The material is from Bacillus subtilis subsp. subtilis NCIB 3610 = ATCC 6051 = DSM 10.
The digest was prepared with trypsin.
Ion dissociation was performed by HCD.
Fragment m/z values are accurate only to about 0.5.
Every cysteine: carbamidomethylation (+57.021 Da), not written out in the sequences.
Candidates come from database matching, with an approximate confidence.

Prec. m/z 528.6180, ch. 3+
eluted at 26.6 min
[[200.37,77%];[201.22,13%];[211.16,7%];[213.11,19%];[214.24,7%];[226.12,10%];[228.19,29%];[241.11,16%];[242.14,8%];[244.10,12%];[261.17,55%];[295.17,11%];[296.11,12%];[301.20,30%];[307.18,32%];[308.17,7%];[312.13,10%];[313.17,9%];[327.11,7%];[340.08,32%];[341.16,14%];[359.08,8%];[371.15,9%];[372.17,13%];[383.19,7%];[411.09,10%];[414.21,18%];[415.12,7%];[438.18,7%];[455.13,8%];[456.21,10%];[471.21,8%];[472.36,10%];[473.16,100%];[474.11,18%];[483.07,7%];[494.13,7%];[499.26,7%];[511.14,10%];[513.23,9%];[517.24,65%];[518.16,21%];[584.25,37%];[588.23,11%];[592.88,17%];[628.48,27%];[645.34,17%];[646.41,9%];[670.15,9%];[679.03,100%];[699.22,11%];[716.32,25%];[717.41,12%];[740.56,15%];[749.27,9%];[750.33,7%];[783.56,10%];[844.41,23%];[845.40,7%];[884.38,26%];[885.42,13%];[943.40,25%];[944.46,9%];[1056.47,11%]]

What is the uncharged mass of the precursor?
1582.832 Da, found by subtracting 1.00728 from the m/z and multiplying the difference by 3.

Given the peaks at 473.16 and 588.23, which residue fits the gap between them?
Gap of 115.07 observed, consistent with residue mass 115.03 for aspartate (D).

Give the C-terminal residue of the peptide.
It is lysine (K).

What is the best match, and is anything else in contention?
  NITAQIVKQDPDNK (high, 99%)

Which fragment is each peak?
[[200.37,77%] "unassigned";[201.22,13%] "unassigned";[211.16,7%] "b2-NH3";[213.11,19%] "unassigned";[214.24,7%] "unassigned";[226.12,10%] "unassigned";[228.19,29%] "b2";[241.11,16%] "unassigned";[242.14,8%] "unassigned";[244.10,12%] "y2-NH3";[261.17,55%] "y2";[295.17,11%] "unassigned";[296.11,12%] "unassigned";[301.20,30%] "a3";[307.18,32%] "unassigned";[308.17,7%] "unassigned";[312.13,10%] "b3-NH3";[313.17,9%] "unassigned";[327.11,7%] "unassigned";[340.08,32%] "unassigned";[341.16,14%] "unassigned";[359.08,8%] "unassigned";[371.15,9%] "unassigned";[372.17,13%] "unassigned";[383.19,7%] "b4-NH3";[411.09,10%] "unassigned";[414.21,18%] "unassigned";[415.12,7%] "unassigned";[438.18,7%] "unassigned";[455.13,8%] "y4-H2O";[456.21,10%] "y4-NH3";[471.21,8%] "unassigned";[472.36,10%] "y8^2";[473.16,100%] "y4";[474.11,18%] "y4 isotope";[483.07,7%] "unassigned";[494.13,7%] "unassigned";[499.26,7%] "b9^2";[511.14,10%] "unassigned";[513.23,9%] "unassigned";[517.24,65%] "unassigned";[518.16,21%] "unassigned";[584.25,37%] "unassigned";[588.23,11%] "y5";[592.88,17%] "y10^2";[628.48,27%] "y11^2";[645.34,17%] "unassigned";[646.41,9%] "unassigned";[670.15,9%] "unassigned";[679.03,100%] "y12^2";[699.22,11%] "y6-NH3";[716.32,25%] "y6";[717.41,12%] "y6 isotope";[740.56,15%] "b7";[749.27,9%] "unassigned";[750.33,7%] "unassigned";[783.56,10%] "unassigned";[844.41,23%] "y7";[845.40,7%] "y7 isotope";[884.38,26%] "unassigned";[885.42,13%] "unassigned";[943.40,25%] "y8";[944.46,9%] "y8 isotope";[1056.47,11%] "y9"]

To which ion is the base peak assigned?
Ion y12^2 is the peak at m/z 679.03: the last 12 residues (TAQIVKQDPDNK), charge 2+.

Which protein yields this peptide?
High-affinity zinc uptake system protein ZnuA (znuA, O34966), residues 162 to 175.

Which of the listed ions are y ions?
y2, y4, y5, y6, y7, y8, y9, y10, y11 and y12.